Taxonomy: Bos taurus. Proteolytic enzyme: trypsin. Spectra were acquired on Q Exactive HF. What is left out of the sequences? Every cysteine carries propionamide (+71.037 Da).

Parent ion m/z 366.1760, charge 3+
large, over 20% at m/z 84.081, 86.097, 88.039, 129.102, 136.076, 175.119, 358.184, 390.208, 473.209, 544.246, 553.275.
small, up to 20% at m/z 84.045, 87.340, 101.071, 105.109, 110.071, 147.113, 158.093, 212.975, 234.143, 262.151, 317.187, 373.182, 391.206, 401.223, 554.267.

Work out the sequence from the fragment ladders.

The precursor, m/z 366.1760 with charge state 3+, has neutral mass 1095.506 Da.

y ladder from the C-terminus, baseline water + proton = 19.018:
y1 175.119: +156.101 = R
y2 262.151: +87.032 = S
y3 390.208: +128.057 = Q
y4 553.275: +163.067 = Y
From the last y ion to the whole peptide (MH+): 543.24 = a gap, not read here

b ladder from the N-terminus, baseline proton = 1.007:
b ion 358.184: +357.177 = a gap, not read here
b ion 473.209: +115.025 = D
b ion 544.246: +71.037 = A

The steps fix (357.177 Da)DAYQSR, where a mass stands for residues that they leave open.

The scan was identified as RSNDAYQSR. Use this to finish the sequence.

- RSN: calculated 357.176, observed 357.177
Calculated mass 1095.506 Da; observed 1095.506 Da.

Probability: 99%
Fragment ions: {"Imm-Q-17": 84.045, "Imm-D": 88.039, "Imm-Q": 101.071, "Imm-Y": 136.076, "y1-17": 158.093, "y1": 175.119, "y2": 262.151, "b3": 358.184, "y3-17": 373.182, "y3": 390.208, "b4": 473.209, "b5": 544.246, "y4": 553.275}